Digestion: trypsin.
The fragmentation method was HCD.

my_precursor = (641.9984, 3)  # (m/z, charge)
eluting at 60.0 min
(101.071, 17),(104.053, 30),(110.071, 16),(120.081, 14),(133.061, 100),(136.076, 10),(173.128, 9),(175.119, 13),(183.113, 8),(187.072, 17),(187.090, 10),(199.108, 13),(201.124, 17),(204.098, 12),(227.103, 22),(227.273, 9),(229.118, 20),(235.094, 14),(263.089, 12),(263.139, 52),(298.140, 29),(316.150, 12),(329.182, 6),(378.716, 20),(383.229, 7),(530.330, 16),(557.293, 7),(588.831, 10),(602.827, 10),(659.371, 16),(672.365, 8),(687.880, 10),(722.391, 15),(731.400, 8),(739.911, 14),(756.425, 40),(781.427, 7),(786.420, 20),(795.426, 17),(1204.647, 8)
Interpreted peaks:
  133.06 y1
  104.05 imm. M
  298.14 b3-18
  786.42 b14-18^2
  229.12 b2
  101.07 imm. Q
  795.43 b14^2
  187.07 y2-17
  201.12 a2
  659.37 b11^2
  110.07 imm. H
  722.39 b13-18^2
  120.08 imm. F
  204.10 y2
  316.15 b3
  602.83 b10^2
  687.88 b12^2
  1204.65 b10
  731.40 b13^2
  557.29 b5
  329.18 SLQ internal
Sequence: LDSLQLLHFHLGSQMAN
Probability: 0.50
Runners-up: LDSIQLLHFHLGSQMAN 0.50